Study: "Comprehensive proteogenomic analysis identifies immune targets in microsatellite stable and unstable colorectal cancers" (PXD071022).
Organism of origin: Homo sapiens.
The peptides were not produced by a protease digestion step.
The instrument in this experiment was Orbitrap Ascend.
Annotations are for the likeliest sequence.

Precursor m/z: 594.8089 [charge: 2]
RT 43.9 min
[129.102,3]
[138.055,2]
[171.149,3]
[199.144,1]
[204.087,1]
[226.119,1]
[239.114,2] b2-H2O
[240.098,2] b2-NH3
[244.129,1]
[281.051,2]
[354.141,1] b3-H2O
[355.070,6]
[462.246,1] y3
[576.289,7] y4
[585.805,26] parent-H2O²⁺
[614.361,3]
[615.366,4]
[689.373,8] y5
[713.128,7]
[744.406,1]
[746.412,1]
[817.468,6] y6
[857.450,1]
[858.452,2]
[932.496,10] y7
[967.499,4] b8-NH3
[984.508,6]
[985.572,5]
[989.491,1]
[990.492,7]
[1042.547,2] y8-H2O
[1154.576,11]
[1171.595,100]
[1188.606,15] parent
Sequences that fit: {"QQDKLNTRW": "99%"}
Modifications: none
Chemical formula: C51H81N17O16
Theoretical neutral mass: 1187.6047 Da
Matched intensity: 33%
Backbone bonds with an ion: 5 of 8
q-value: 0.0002
Protein match: Spectrin beta chain, non-erythrocytic 1 (SPTBN1, Q01082)
Position in protein: 929-937
Taxon: Homo sapiens
Residues the ladder does not order: T7-W9